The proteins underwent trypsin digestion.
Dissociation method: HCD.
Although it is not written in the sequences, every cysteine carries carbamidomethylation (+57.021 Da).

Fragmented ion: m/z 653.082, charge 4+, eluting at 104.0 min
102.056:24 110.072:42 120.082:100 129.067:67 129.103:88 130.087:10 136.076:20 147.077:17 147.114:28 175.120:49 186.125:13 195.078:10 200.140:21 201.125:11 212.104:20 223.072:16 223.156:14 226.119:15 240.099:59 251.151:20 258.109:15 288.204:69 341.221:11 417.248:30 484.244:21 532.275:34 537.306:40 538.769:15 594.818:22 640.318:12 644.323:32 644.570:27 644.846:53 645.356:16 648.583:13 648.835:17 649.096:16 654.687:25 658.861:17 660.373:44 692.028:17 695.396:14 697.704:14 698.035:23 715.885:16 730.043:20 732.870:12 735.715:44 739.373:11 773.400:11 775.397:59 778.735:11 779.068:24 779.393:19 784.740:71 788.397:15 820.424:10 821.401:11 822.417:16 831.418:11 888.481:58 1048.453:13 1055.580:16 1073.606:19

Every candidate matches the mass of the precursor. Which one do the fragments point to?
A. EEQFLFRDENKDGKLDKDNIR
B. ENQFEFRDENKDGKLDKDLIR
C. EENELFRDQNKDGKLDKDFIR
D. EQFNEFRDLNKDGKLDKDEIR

D

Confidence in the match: 99%
Peak identities:
| m/z | ion |
|---|---|
| 102.056 | a1 |
| 120.082 | imm. F |
| 175.120 | y1 |
| 186.125 | internal-GK |
| 240.099 | b2-H2O |
| 258.109 | b2 |
| 288.204 | y2 |
| 417.248 | y3 |
| 532.275 | y4 |
| 537.306 | y9^2 |
| 594.818 | y10^2 |
| 648.583 | precursor-H2O^4 |
| 648.835 | precursor-H2O^4+i |
| 654.687 | y16^3 |
| 658.861 | y11^2 |
| 660.373 | y5 |
| 697.704 | y17^3 |
| 698.035 | y17^3+i |
| 715.885 | y12^2 |
| 735.715 | y18^3 |
| 775.397 | y6 |
| 784.740 | y19^3 |
| 888.481 | y7 |
| 1048.453 | b8-H2O |
| 1055.580 | y9-H2O |
| 1073.606 | y9 |